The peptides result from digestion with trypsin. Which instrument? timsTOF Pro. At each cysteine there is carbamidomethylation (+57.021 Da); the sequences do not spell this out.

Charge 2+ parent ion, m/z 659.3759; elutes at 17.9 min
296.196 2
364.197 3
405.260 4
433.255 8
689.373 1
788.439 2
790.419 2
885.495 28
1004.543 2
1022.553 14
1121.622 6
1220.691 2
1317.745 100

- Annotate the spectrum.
  b3 (296.20), a4 (405.26), b4 (433.26), y6 (689.37), y7 (788.44), y8 (885.50), y9 (1022.55), y10 (1121.62), y11 (1220.69), precursor (1317.75)

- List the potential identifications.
  PVVHPVCAVALR
Confidence: almost certain
Other candidates: none

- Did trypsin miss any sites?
  Zero missed sites.

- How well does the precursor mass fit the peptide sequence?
  The calculated value is m/z 659.3766, and the resulting error is -1.1 ppm.

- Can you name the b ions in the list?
  b3 and b4.